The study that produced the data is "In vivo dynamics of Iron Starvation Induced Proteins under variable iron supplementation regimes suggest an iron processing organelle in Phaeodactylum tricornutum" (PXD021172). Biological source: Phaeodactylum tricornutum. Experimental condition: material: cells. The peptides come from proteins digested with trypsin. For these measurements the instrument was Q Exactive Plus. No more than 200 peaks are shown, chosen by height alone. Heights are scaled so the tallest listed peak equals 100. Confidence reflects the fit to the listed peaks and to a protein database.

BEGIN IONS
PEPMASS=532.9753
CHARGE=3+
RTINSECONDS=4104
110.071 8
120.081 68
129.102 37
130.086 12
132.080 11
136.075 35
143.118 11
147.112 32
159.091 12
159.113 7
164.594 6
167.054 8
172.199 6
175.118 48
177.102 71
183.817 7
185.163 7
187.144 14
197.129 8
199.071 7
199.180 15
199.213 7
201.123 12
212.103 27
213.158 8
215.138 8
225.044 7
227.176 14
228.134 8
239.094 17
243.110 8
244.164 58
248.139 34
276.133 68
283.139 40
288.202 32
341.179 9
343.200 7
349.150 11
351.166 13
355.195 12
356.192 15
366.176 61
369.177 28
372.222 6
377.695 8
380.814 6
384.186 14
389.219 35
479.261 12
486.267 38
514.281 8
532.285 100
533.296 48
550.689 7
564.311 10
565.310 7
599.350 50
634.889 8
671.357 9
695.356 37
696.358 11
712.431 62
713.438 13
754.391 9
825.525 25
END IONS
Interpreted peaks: 147.11: y1 +K | 244.16: y2 +P | 372.22: y3 +Q | 599.35: y5 +LN | 712.43: y6 +L | 825.53: y7 +I | 276.13: b2 +[Carbamidomethyl]-FA | 389.22: b3 +L | 486.27: b4 +P | 671.36: b6 +NA | 129.10: y1-H2O | 130.09: y1-NH3 | 355.20: y3-NH3 | 754.39: b7-H2O | 177.10: a1 | 248.14: a2 | 187.14: TI-CO internal | 197.13: TI-H2O internal | 199.18: IL-CO internal | 212.10: PN internal | 215.14: TI internal | 227.18: IL internal | 228.13: LN internal | 243.11: NQ internal | 283.14: PNA internal | 356.19: LNQ internal | 384.19: PNAT internal | 120.08: imm F | 713.44: y6 iso1
Leading candidate: [Carbamidomethyl]-FALPNATILLNQPK
Match probability: 70%
Runners-up: none
Precursor neutral mass: 1595.904 Da